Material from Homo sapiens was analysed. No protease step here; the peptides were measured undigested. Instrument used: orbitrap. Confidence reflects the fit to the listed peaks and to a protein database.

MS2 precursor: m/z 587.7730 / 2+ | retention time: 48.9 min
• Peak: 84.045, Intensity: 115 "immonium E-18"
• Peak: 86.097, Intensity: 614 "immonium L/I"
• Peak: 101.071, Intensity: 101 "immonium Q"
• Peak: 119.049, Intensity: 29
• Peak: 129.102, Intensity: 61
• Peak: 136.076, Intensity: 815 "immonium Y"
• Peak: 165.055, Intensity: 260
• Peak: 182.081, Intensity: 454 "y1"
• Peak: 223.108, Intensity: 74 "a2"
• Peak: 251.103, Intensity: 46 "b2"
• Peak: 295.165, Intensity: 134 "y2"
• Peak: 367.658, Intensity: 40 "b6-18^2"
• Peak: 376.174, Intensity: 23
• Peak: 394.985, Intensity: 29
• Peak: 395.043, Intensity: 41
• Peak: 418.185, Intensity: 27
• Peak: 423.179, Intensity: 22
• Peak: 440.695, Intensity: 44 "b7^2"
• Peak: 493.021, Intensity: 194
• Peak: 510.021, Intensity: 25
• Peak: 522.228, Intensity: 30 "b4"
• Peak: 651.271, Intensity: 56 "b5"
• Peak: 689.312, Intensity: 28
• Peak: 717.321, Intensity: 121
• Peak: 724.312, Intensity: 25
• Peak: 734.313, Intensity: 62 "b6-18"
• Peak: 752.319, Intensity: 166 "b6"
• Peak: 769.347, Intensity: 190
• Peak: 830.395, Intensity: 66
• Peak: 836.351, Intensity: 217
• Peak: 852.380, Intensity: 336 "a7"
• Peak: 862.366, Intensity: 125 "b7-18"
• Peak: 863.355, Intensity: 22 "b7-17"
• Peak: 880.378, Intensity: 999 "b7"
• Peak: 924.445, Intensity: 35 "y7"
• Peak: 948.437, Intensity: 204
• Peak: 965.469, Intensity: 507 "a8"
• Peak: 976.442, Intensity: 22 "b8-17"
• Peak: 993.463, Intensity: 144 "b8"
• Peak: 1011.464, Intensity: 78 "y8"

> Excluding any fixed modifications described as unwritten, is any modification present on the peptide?
No, none.

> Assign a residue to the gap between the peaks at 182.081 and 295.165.
A difference of 113.084 is observed; it matches leucine or isoleucine (L/I), residue mass 113.084.

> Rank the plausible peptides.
{"YSDRETQLY": 0.99}

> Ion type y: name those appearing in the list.
y1, y2, y7 and y8.

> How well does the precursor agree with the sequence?
The deviation from the calculated m/z of 587.7724 is +1.0 ppm.

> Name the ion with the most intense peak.
That peak, m/z 880.378, is b7: the first 7 residues (YSDRETQ), charge 1+.

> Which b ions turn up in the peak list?
b2, b4, b5, b6, b7 and b8.